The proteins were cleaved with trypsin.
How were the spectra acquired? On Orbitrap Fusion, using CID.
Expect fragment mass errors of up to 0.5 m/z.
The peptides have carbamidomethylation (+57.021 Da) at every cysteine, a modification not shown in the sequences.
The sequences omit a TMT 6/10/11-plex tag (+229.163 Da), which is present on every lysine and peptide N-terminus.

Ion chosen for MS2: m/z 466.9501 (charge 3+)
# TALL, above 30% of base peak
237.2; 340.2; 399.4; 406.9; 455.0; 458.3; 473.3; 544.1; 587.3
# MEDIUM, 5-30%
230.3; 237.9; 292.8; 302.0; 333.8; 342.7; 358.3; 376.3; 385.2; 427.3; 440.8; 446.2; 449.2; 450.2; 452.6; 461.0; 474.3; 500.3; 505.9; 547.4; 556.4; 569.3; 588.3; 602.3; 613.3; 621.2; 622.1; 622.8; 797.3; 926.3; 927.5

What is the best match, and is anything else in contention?
QAASPLEPK [very high]

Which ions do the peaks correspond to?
[(237.2, "y2++"), (333.8, "b5-H2O++"), (342.7, "b5++"), (376.3, "y1"), (399.4, "b6++"), (406.9, "y5++"), (450.2, "y6++"), (455.0, "b7-H2O++"), (461.0, "precursor-H2O+++"), (473.3, "y2"), (474.3, "y2 M+1"), (500.3, "b3"), (569.3, "b4-H2O"), (587.3, "b4"), (588.3, "b4 M+1"), (602.3, "y3")]

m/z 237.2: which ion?
Peak m/z 237.2 -> y2++: the last 2 residues (PK), charge 2+.